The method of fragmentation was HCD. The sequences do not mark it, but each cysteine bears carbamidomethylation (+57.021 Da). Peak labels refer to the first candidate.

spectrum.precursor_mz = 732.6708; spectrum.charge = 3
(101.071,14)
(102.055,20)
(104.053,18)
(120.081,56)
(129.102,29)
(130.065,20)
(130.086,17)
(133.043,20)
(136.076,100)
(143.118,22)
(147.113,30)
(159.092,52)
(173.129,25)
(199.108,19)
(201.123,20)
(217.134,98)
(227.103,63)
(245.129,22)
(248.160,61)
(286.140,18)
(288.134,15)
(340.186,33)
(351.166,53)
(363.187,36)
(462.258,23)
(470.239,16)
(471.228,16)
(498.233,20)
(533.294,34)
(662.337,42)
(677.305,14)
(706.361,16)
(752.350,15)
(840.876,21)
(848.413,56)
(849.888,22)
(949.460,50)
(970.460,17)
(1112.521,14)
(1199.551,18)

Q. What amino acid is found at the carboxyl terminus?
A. The residue is lysine (K).

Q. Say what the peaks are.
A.
147.113: y1+ +K
248.160: y2+ +T
363.187: y3+ +D
462.258: y4+ +V
533.294: y5+ +A
662.337: y6+ +E
848.413: y7+ +W
949.460: y8+ +T
1112.521: y9+ +Y
1199.551: y10+ +S
849.888: y14++
351.166: b4+
498.233: b5+ +F
129.102: y1-H2O+
130.086: y1-NH3+
840.876: y14-H2O++
470.239: a5+
199.108: internal-PE-CO
217.134: internal-PF-CO
227.103: internal-PE
245.129: internal-PF
286.140: internal-AVD
288.134: internal-TW
340.186: internal-PEL
101.071: immonium Q
102.055: immonium E
120.081: immonium F
133.043: immonium C(cam)
136.076: immonium Y
159.092: immonium W

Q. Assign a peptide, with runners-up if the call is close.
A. [-17.0265]-QAAPFPELCSYTWEAVDTK
Probability: 99%

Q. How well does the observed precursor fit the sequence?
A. Taking 732.6700 as the calculated m/z, the error equals +1.1 ppm.

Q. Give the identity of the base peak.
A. m/z 136.076 is due to immonium Y, that is, the immonium ion of tyrosine.

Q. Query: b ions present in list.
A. b4 and b5.

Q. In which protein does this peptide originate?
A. Cation-independent mannose-6-phosphate receptor (IGF2R, P11717), residues 41 to 59.